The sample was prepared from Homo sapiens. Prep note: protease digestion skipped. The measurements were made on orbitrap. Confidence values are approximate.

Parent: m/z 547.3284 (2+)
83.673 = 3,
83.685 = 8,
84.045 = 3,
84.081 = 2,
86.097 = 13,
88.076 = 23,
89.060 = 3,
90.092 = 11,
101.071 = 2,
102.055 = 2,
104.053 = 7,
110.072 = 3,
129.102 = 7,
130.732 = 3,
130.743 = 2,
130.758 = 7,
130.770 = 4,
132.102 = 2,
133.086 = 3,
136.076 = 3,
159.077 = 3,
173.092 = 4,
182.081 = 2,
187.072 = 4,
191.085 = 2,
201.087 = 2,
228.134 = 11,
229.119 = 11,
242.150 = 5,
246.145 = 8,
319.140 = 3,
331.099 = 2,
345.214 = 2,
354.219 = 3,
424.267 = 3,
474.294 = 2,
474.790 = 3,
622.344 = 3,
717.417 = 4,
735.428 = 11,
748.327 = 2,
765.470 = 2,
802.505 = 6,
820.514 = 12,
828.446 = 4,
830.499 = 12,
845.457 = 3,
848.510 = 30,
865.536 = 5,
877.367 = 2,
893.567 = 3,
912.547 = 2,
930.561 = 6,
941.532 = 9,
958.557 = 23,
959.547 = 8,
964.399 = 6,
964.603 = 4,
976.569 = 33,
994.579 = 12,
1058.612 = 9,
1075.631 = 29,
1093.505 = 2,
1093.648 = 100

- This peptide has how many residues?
  9 residues.

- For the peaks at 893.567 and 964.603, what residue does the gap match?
  Observed difference: 71.036. Matching residue: alanine (A). Residue mass: 71.037.

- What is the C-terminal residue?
  V = valine.

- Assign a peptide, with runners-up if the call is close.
  EAKRHLLQV
Chance of being right: 99%

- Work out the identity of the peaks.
  246.145 (y2); 765.470 (y6); 893.567 (y7); 964.603 (y8); 201.087 (b2); 622.344 (b5); 735.428 (b6); 848.510 (b7); 976.569 (b8); 228.134 (y2-H2O); 229.119 (y2-NH3); 474.294 (y8-NH3++); 717.417 (b6-H2O); 830.499 (b7-H2O); 958.557 (b8-H2O); 959.547 (b8-NH3); 102.055 (a1); 173.092 (a2); 820.514 (a7); 1093.648 (precursor); 84.045 (imm. E-H2O); 84.081 (imm. K-NH3); 86.097 (imm. L/I); 101.071 (imm. Q); 110.072 (imm. H)

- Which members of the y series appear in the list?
  y2, y6, y7 and y8.

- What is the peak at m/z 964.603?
  Identity of m/z 964.603: y8 - the last 8 residues (AKRHLLQV), charge 1+.

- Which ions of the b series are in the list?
  b2, b5, b6, b7 and b8.